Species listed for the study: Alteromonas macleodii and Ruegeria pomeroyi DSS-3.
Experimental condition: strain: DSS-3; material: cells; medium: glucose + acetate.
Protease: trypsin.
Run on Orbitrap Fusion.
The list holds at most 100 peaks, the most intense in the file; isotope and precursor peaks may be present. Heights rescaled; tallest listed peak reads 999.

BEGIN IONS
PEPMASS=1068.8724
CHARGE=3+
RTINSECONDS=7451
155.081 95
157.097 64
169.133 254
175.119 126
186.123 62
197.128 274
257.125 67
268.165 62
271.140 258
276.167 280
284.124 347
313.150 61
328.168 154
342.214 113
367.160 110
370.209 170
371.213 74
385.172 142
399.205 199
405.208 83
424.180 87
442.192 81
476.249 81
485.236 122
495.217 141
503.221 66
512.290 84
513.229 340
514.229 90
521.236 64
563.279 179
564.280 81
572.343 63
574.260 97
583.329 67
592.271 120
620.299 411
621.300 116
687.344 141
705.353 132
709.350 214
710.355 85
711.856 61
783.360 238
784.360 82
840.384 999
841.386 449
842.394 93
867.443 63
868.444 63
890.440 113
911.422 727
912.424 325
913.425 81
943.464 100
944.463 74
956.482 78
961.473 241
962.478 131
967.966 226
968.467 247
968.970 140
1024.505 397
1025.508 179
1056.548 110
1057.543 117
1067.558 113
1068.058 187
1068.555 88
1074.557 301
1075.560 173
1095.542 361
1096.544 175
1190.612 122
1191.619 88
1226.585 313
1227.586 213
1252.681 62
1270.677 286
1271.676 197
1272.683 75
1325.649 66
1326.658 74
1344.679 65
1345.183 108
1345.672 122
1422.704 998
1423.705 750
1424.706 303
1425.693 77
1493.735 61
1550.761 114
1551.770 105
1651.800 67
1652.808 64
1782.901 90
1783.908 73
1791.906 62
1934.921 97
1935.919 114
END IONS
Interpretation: ASGFTGAIGQALPVPGETGAPVMALAGYGSAETR [99%]
Molecular formula: C140H222N38O46S
Theoretical neutral mass: 3203.5921 Da
Mass error: +1.0 ppm
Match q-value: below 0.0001
Protein match: Cytosol aminopeptidase family protein (SPO3717, Q5LM47)
Protein's organism: Ruegeria pomeroyi
Annotated peaks:
- 175.119: y1
- 276.167: y2
- 405.208: y3
- 476.249: y4
- 563.279: y5
- 620.299: y6
- 783.360: y7
- 840.384: y8
- 911.422: y9
- 1024.505: y10
- 1095.542: y11
- 1226.585: y12
- 1325.649: y13
- 1422.704: y14
- 711.856: y14^2
- 1493.735: y15
- 1550.761: y16
- 1651.800: y17
- 1934.921: y20
- 967.966: y20^2
- 521.236: b6
- 592.271: b7
- 705.353: b8
- 890.440: b10
- 961.473: b11
- 1074.557: b12
- 1270.677: b14
- 1782.901: b20
- 503.221: b6-H2O
- 574.260: b7-H2O
- 687.344: b8-H2O
- 943.464: b11-H2O
- 1056.548: b12-H2O
- 564.280: a7
- 155.081: internal-PG
- 169.133: internal-PV-CO
- 197.128: internal-PV
- 257.125: internal-GQA
- 268.165: internal-APV
- 284.124: internal-PGE
- 328.168: internal-PVM
- 370.209: internal-AIGQ
- 385.172: internal-PGET
- 399.205: internal-APVM
- 442.192: internal-PGETG
- 512.290: internal-PVMAL
- 513.229: internal-PGETGA
- 583.329: internal-PVMALA
- 371.213: internal-AIGQ M+1
- 514.229: internal-PGETGA M+1
- 621.300: y6 M+1
- 784.360: y7 M+1
- 841.386: y8 M+1
- 842.394: y8 M+2
- 912.424: y9 M+1
- 913.425: y9 M+2
- 944.463: b11-H2O M+1
- 962.478: b11 M+1
- 968.467: y20^2 M+1
- 968.970: y20^2 M+2
- 1025.508: y10 M+1
- 1057.543: b12-H2O M+1
- 1075.560: b12 M+1
- 1096.544: y11 M+1
- 1227.586: y12 M+1
- 1271.676: b14 M+1
- 1272.683: b14 M+2
- 1326.658: y13 M+1
- 1423.705: y14 M+1
- 1424.706: y14 M+2
- 1551.770: y16 M+1
- 1652.808: y17 M+1
- 1783.908: b20 M+1
- 1935.919: y20 M+1